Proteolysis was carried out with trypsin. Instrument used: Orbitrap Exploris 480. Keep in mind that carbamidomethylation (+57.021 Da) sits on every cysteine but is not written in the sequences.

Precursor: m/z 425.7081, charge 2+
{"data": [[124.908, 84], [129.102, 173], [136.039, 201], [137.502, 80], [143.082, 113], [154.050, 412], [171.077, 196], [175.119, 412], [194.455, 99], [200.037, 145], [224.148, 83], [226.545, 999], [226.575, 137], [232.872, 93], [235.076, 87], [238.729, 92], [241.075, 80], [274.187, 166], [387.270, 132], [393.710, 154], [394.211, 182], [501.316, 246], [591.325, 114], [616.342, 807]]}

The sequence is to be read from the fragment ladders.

The precursor has m/z 425.7081 and charge 2+, which gives a neutral mass of 849.402 Da.

y series, read from the C-terminus, starting from water plus a proton (19.018):
y1 175.119: +156.101 = R
y2 274.187: +99.068 = V
y3 387.270: +113.083 = L/I
y4 501.316: +114.046 = N
y5 616.342: +115.026 = D
MH+ exceeds the last y ion by 234.07, corresponding to possibly M(+15.99) + S (order not shown)

Reading, N- to C-terminus: [234.07]DNLVR (unresolved stretches are given as masses). I and L are not distinguished.

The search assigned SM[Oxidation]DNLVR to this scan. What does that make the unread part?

SM[Oxidation] weighs 234.067, for the gap of 234.07.
Whole peptide: calculated 849.401 Da, measured 849.402.

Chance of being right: 99%
Fragment matches:
| m/z | ion |
|---|---|
| 171.077 | b2-CH4SO |
| 175.119 | y1 |
| 235.076 | b2 |
| 274.187 | y2 |
| 387.270 | y3 |
| 393.710 | parent-CH4SO^2+ |
| 501.316 | y4 |
| 616.342 | y5 |